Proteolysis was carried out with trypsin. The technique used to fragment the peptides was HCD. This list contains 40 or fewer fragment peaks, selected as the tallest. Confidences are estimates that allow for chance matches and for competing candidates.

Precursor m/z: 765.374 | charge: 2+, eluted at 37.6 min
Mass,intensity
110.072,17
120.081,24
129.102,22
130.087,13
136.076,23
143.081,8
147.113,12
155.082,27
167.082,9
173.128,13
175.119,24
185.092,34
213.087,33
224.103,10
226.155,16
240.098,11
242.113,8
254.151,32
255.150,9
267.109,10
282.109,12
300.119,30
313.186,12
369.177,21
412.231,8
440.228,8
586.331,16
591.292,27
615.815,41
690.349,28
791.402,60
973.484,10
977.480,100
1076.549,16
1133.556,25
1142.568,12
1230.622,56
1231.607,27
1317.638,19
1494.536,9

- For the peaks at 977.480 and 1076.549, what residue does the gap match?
  They sit 99.069 apart, and that matches valine (V) (residue mass 99.068).

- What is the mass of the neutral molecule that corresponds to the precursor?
  1528.733 Da = 2 × (m/z − 1.00728).

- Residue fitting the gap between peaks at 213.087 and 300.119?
  Difference 87.032, in line with serine (S) (residue mass 87.032).

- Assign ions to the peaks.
  155.082 int(PG), 175.119 y1, 185.092 a2, 213.087 b2, 224.103 int(SPG-H2O), 242.113 int(SPG), 254.151 int(PGV), 282.109 b3-H2O, 300.119 b3, 440.228 int(PGVW), 615.815 y11++, 690.349 y6, 791.402 y7, 977.480 y8, 1076.549 y9, 1230.622 y11

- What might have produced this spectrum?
  DPSPGVWTVNTNSR
Certainty: very strong

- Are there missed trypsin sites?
  None.

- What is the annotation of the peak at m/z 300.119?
  At m/z 300.119: b3, corresponding to the first 3 residues (DPS), charge 1+.